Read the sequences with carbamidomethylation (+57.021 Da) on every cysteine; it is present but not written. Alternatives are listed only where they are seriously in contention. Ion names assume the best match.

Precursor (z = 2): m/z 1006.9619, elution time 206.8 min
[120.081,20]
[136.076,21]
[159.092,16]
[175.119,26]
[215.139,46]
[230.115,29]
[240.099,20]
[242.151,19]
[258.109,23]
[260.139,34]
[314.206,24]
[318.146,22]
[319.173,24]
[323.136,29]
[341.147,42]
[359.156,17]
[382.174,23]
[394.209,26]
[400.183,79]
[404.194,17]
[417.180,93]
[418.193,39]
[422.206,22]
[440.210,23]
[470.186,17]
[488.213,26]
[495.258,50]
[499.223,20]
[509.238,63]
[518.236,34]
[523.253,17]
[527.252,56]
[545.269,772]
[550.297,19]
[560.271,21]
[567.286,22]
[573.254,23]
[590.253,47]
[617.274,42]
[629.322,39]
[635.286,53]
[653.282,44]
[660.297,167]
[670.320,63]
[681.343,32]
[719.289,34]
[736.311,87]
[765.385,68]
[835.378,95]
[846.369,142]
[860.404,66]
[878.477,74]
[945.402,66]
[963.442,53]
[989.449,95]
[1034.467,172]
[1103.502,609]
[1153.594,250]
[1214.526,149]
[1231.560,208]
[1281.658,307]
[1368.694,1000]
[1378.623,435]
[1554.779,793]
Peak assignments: 175.119: y1 +R; 319.173: y3 +SG; 545.269: y5 +PE; 660.297: y6 +D; 846.369: y8 +AD; 1103.502: y11 +GSL; 1231.560: y12 +Q; 1378.623: y13 +F; 417.180: b3 +TWE; 488.213: b4 +A; 635.286: b5 +F; 527.252: y5-18; 1214.526: y12-17; 617.274: b5-18; 260.139: a2; 120.081: F immonium; 159.092: W immonium
Candidate sequences:
  TWEAFFQGSLADDPESGR (0.90)
Modified residues: none
Cleavages seen: 10 of 17
Protein: Putative transmembrane protein (BN1205_014290, A0A125YJ25)
Protein positions: 283-300
Organism: Toxoplasma gondii
Residues the ladder does not order: T1-E3, G8-L10, A11-D12, P14-E15, S16-G17

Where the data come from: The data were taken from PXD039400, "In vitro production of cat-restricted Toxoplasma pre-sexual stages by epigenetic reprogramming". Organisms in this study: Homo sapiens and Toxoplasma gondii RH. The enzyme used for digestion was trypsin. The experiment used Q Exactive HF as its mass spectrometer.